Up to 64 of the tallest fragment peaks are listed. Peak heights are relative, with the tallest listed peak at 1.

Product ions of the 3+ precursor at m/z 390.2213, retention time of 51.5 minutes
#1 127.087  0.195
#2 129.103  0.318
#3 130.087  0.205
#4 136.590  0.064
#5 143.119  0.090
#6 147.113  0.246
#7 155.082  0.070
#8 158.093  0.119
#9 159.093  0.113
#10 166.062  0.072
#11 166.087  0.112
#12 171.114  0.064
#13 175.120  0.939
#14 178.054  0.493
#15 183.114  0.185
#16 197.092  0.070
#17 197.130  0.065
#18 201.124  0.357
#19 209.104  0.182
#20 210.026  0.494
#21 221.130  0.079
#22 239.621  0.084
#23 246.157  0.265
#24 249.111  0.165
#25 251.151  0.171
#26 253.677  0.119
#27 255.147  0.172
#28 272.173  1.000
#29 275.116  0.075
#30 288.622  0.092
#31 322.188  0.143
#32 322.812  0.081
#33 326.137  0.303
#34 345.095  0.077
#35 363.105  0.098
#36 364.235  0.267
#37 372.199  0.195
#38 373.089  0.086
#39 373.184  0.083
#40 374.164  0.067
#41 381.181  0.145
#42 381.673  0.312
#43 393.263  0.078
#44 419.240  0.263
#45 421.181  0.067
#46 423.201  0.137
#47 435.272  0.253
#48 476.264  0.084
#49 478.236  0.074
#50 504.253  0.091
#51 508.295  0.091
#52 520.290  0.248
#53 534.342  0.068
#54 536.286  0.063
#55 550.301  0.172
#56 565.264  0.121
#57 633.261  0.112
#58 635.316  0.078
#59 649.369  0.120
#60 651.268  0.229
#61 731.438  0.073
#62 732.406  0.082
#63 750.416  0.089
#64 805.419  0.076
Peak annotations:
- 175.120: y1
- 272.173: y2
- 136.590: y2^2+
- 419.240: y3
- 520.290: y4
- 635.316: y5
- 805.419: y7
- 364.235: b3
- 435.272: b4
- 534.342: b5
- 649.369: b6
- 750.416: b7
- 158.093: y1-NH3
- 255.147: y2-NH3
- 732.406: b7-H2O
- 322.188: int(LHA)
- 423.201: int(HAVD)
Best candidate: LLHAVDTFPR, probability 99%
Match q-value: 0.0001 | Measured neutral mass: 1167.642 Da | Residues the ladder does not order: L1-H3

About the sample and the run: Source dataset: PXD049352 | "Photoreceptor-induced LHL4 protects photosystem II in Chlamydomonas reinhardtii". The sample was prepared from Chlamydomonas reinhardtii. Enzyme used for proteolysis: trypsin. Spectrometer: Orbitrap Exploris 480.